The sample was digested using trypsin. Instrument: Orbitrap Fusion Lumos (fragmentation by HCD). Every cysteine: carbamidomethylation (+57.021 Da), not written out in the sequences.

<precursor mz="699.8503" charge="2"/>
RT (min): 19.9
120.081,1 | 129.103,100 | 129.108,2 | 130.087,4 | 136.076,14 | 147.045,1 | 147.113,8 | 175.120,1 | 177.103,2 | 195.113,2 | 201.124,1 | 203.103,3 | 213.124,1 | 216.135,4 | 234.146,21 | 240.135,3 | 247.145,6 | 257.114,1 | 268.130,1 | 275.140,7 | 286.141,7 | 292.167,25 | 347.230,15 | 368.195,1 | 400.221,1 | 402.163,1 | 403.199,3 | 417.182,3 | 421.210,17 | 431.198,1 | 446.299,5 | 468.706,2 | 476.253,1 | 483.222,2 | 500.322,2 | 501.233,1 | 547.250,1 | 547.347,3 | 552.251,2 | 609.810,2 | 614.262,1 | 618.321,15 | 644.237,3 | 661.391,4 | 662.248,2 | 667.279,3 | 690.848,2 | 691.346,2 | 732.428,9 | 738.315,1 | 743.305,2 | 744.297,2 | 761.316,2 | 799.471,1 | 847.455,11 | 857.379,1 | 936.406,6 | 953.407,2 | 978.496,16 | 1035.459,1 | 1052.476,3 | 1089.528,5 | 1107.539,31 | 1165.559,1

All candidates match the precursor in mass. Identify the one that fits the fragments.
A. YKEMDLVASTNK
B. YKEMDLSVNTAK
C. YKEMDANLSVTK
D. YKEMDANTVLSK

Best fit: D
Matching b and y ions: 10 for A, 10 for B, 16 for C and 19 for D.

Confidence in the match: 99%
Interpreted peaks: 147.11 -> y1, 234.15 -> y2, 347.23 -> y3, 446.30 -> y4, 547.35 -> y5, 661.39 -> y6, 732.43 -> y7, 847.46 -> y8, 978.50 -> y9, 1107.54 -> y10, 618.32 -> y11++, 292.17 -> b2, 421.21 -> b3, 552.25 -> b4, 667.28 -> b5, 738.32 -> b6, 953.41 -> b8, 1052.48 -> b9, 1165.56 -> b10, 129.10 -> y1-H2O, 130.09 -> y1-NH3, 216.14 -> y2-H2O, 1089.53 -> y10-H2O, 609.81 -> y11-NH3++, 275.14 -> b2-NH3, 403.20 -> b3-H2O, 690.85 -> precursor-H2O++, 691.35 -> precursor-NH3++, 201.12 -> internal TV, 402.16 -> internal DANT, 136.08 -> immonium Y